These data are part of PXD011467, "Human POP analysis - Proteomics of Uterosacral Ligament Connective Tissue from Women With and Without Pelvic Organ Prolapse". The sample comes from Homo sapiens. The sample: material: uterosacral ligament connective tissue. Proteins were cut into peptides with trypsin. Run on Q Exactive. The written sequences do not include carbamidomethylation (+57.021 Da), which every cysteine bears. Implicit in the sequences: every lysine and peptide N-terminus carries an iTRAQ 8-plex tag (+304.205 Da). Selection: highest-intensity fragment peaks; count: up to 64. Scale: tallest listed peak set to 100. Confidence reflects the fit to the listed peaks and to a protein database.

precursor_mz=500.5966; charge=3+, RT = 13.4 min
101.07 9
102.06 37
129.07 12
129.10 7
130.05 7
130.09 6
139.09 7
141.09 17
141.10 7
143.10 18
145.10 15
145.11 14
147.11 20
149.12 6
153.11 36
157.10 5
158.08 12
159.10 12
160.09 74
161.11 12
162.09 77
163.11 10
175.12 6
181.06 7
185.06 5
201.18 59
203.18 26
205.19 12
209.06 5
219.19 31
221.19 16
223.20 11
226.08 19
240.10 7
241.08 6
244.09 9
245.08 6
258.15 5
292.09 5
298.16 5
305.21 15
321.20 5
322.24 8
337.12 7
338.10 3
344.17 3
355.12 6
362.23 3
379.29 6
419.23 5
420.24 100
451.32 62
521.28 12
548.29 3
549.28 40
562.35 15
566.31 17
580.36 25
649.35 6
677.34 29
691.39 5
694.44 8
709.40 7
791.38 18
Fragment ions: 451.32 [y1], 580.36 [y2], 709.40 [y3], 420.24 [b1], 549.28 [b2], 677.34 [b3], 791.38 [b4], 562.35 [y2-H2O], 691.39 [y3-H2O], 521.28 [a2], 649.35 [a3], 101.07 [immonium Q], 102.06 [immonium E], 305.21 [whole tag]
Leading candidate: DEQNEEK, almost certain, 98%
Modified residues: only the fixed ones
Calculated mass: 1498.7725 Da
Precursor mass error: -3.0 ppm
Share of listed intensity explained: 36%
Bonds covered: 6 of 6
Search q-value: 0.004
Precursor neutral mass: 1498.768 Da